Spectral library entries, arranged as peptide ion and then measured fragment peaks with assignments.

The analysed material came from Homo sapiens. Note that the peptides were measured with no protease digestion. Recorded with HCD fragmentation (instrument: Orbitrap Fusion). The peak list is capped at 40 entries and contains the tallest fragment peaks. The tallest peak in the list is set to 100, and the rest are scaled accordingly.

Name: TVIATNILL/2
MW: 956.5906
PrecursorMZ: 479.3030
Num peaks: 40
86.096 100 immonium L/I
86.099 2
86.101 2
87.055 3 immonium N
101.071 2
132.102 23 y1
157.133 4 internal-IA-CO
173.128 23 a2
185.128 4 internal-IA
199.180 2
200.139 2 internal-NI-CO
201.123 18 b2
213.160 2 internal-VI
216.098 4 internal-TN
228.134 2 internal-NI
245.186 12 y2
268.165 3
269.124 2 internal-ATN-H2O
287.135 2 internal-ATN
314.207 6 b3
329.182 3 internal-TNI
357.213 5
382.209 2
385.244 3 b4
400.219 5 internal-IATN
413.756 10
468.282 4 b5-H2O
513.303 6
582.325 7 b6-H2O
583.321 2
600.335 7 b6
626.387 5 y6-H2O
695.408 8 b7-H2O
696.400 4
712.362 3
713.419 29 b7
757.482 5 y7
808.493 4 b8-H2O
825.446 3
826.503 4 b8
Conf.: 95%

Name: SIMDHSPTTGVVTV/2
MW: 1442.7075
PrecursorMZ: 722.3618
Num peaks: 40
110.071 20 immonium H
118.086 10 y1
120.081 10
129.102 24
136.076 18
173.128 48 a2
201.123 40 b2
207.113 8
219.134 85 y2
225.098 12 internal-HS
235.108 8
318.203 23 y3
471.166 9 internal-MDHS
505.225 11 b10-H2O 2+
514.230 8 b10 2+
549.767 10
556.257 11 a5
563.764 29 b11 2+
566.276 12
573.381 10
584.251 17 b5
604.292 13 b12-H2O 2+
613.298 78 b12 2+
653.274 9 b6-H2O
654.817 21 b13-H2O 2+
658.771 8
662.174 17
662.374 16
662.576 14
663.822 73 b13 2+
671.282 46 b6
704.351 20
713.357 17 prec-H2O 2+
869.383 11 b8
970.428 10 b9
1009.442 15 b10-H2O
1027.452 51 b10
1108.506 11 b11-H2O
1126.519 100 b11
1225.587 80 b12
Conf.: 99%

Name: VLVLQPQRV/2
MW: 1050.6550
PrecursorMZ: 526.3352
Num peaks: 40
84.044 14 immonium Q-NH3
84.081 21
86.096 100 immonium L/I
101.071 16 immonium Q
110.071 20
118.086 16 y1
129.102 24
132.102 15
136.076 42
173.128 7
173.485 10
185.165 66 a2
213.160 78 b2
226.119 8 internal-QP
233.150 13
242.150 8 internal-LQ
312.228 29 b3
341.218 7 internal-VLQ
400.230 14
420.259 11 y7 2+
425.312 10 b4
460.244 7
468.237 10
482.271 10 y4-NH3
499.299 92 y4
516.785 22
553.371 19 b5
610.332 8 y5-NH3
627.357 42 y5
641.373 9
659.318 7
689.367 6
740.441 79 y6
775.408 9
795.507 10
818.430 12
822.381 38
839.508 72 y7
919.480 9
935.464 12
Conf.: 99%